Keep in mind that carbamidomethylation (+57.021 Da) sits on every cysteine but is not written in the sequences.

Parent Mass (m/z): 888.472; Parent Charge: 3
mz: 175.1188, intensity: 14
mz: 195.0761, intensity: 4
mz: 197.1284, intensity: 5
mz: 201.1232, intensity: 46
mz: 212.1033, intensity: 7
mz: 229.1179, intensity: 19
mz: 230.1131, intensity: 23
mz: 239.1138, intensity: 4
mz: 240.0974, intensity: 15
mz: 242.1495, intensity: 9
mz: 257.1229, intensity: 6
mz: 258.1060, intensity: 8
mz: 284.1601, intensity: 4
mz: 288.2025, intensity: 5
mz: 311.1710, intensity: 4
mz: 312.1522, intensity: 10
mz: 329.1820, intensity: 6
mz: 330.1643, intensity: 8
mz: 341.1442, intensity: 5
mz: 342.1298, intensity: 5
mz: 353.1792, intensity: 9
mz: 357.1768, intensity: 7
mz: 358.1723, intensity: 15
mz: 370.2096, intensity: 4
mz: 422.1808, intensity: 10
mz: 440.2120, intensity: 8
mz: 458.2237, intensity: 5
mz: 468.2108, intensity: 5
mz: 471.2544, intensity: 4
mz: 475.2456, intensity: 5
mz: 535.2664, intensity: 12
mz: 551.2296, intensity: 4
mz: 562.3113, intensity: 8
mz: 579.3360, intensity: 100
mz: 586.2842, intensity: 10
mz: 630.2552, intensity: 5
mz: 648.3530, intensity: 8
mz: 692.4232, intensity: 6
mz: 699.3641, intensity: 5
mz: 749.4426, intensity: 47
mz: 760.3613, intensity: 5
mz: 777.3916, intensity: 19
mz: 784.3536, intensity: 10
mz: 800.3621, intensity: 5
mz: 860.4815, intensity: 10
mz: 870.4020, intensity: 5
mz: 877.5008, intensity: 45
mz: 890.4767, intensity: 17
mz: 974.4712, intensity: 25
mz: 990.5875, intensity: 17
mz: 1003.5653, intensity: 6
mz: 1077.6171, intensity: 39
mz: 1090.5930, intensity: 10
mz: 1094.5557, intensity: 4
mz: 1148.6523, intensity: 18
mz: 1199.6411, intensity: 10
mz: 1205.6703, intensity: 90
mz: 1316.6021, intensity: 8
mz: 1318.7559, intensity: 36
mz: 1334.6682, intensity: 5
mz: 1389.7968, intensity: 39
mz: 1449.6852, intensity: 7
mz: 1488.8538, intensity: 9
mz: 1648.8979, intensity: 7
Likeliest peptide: DITQQLQSTCVALGASIQGLPGHIR, 99%
PTMs: only the fixed ones
Backbone bonds with an ion: 19 of 24
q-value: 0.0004
Peak assignments:
mz,ion
175.1188,y1
201.1232,a2
212.1033,internal TQ-H2O
229.1179,b2
230.1131,internal TQ
242.1495,internal QL
257.1229,internal QQ
288.2025,y2
311.1710,internal LQS-H2O
312.1522,b3-H2O
329.1820,internal LQS
330.1643,b3
358.1723,internal TQQ
370.2096,internal QQL
440.2120,b4-H2O
458.2237,b4
471.2544,internal ITQQ
562.3113,y5-NH3
579.3360,y5
586.2842,b5
692.4232,y6
699.3641,b6
749.4426,y7
860.4815,y8-NH3
877.5008,y8
990.5875,y9
1077.6171,y10
1148.6523,y11
1205.6703,y12
1318.7559,y13
1389.7968,y14
1488.8538,y15
1648.8979,y16

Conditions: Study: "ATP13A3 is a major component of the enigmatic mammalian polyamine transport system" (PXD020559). In terms of species, the sample is from Cricetulus griseus. Recorded for this sample: strain: CHO cells; material: cells; extract: membrane fraction. Proteolysis: trypsin. Tandem mass spectra were obtained on Q Exactive HF. These are deconvoluted peaks, so an ion of higher charge, the precursor included, can appear at its 1+ m/z.